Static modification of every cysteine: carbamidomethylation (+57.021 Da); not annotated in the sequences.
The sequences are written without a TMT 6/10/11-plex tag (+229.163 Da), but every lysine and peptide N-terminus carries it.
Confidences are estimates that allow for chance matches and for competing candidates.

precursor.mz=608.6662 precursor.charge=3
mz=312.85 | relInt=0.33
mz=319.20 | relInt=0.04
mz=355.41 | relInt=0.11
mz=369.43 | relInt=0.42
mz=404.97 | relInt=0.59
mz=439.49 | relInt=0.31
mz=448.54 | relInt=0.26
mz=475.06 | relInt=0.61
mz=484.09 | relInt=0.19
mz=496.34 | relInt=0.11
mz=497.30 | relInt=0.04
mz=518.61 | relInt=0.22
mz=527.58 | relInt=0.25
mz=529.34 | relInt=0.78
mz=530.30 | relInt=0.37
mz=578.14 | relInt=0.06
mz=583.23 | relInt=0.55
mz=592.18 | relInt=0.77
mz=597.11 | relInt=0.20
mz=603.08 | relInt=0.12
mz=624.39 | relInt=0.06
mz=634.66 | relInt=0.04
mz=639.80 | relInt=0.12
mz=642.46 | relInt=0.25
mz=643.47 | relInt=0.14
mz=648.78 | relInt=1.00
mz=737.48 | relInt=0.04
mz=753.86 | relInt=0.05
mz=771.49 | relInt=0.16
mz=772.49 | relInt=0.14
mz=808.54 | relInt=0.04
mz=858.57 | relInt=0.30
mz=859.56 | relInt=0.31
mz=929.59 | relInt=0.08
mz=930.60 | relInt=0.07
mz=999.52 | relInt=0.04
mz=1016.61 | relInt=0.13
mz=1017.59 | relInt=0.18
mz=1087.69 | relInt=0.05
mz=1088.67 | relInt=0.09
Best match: EHQLASASELPLGSR
Reliability: confident
Formula: C75[13C]4H131N22[15N]O26
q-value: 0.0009
Marked peaks:
mz=312.85 | relInt=0.33 | id=b3(2+)
mz=319.20 | relInt=0.04 | id=y3
mz=355.41 | relInt=0.11 | id=n/a
mz=369.43 | relInt=0.42 | id=b4(2+)
mz=404.97 | relInt=0.59 | id=b5(2+)
mz=439.49 | relInt=0.31 | id=n/a
mz=448.54 | relInt=0.26 | id=b6(2+)
mz=475.06 | relInt=0.61 | id=b7-H2O(2+)
mz=484.09 | relInt=0.19 | id=b7(2+)
mz=496.34 | relInt=0.11 | id=b2
mz=497.30 | relInt=0.04 | id=b2 isotope
mz=518.61 | relInt=0.22 | id=b8-H2O(2+)
mz=527.58 | relInt=0.25 | id=b8(2+)
mz=529.34 | relInt=0.78 | id=y5
mz=530.30 | relInt=0.37 | id=y5 isotope
mz=578.14 | relInt=0.06 | id=n/a
mz=583.23 | relInt=0.55 | id=n/a
mz=592.18 | relInt=0.77 | id=b9(2+)
mz=597.11 | relInt=0.20 | id=n/a
mz=603.08 | relInt=0.12 | id=p-H2O(3+)
mz=624.39 | relInt=0.06 | id=b3
mz=634.66 | relInt=0.04 | id=n/a
mz=639.80 | relInt=0.12 | id=b10-H2O(2+) or b10-NH3(2+)
mz=642.46 | relInt=0.25 | id=y6
mz=643.47 | relInt=0.14 | id=n/a
mz=648.78 | relInt=1.00 | id=b10(2+)
mz=737.48 | relInt=0.04 | id=b4
mz=753.86 | relInt=0.05 | id=n/a
mz=771.49 | relInt=0.16 | id=y7
mz=772.49 | relInt=0.14 | id=n/a
mz=808.54 | relInt=0.04 | id=b5
mz=858.57 | relInt=0.30 | id=y8
mz=859.56 | relInt=0.31 | id=n/a
mz=929.59 | relInt=0.08 | id=y9
mz=930.60 | relInt=0.07 | id=n/a
mz=999.52 | relInt=0.04 | id=y10-NH3
mz=1016.61 | relInt=0.13 | id=y10
mz=1017.59 | relInt=0.18 | id=n/a
mz=1087.69 | relInt=0.05 | id=y11
mz=1088.67 | relInt=0.09 | id=n/a

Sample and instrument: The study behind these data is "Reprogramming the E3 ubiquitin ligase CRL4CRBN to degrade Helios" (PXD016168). Species of origin: Homo sapiens. Conditions of this sample: run type: fraction series; strain: Jurkat; material: cells; health: T-cell acute lymphoblastic leukemia cell line; time: 4 hours; tmt channels: vehicle (DMSO) x3, ALV1 1 µM, ALV2 1 µM; fraction: 21. The peptides result from digestion with trypsin. The spectra come from Orbitrap Fusion Lumos, and fragmentation was by CID. Expect fragment mass errors of up to 0.5 m/z.